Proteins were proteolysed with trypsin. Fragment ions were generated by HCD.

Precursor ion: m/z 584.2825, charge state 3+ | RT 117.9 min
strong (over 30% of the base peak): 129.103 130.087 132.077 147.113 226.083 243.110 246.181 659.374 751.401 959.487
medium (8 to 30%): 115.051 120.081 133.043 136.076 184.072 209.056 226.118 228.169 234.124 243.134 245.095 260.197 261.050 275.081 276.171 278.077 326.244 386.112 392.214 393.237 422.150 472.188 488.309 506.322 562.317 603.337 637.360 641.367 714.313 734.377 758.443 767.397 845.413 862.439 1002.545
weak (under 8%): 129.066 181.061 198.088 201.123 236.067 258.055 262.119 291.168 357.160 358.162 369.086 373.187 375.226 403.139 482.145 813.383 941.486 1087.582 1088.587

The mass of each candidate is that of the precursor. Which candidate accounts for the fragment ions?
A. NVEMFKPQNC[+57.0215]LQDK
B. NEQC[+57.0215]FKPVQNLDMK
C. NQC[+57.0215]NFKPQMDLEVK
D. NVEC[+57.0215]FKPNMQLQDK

NQC[+57.0215]NFKPQMDLEVK, listed as C.

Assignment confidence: high, 99%
What each peak is:
  120.081 imm(F)
  129.103 y1-H2O
  130.087 y1-NH3
  133.043 imm(C(cam))
  147.113 y1
  226.083 b2-NH3
  228.169 y2-H2O
  243.110 b2
  246.181 y2
  357.160 internal PQM
  358.162 internal DLE
  375.226 y3
  386.112 b3-NH3
  403.139 b3
  422.150 internal C[+57.0215]NF
  472.188 internal PQMD
  488.309 y4
  603.337 y5
  714.313 internal PQMDLE
  734.377 y6
  845.413 y7-NH3
  862.439 y7
  941.486 y8-H2O
  959.487 y8
  1087.582 y9
  1088.587 y9 M+1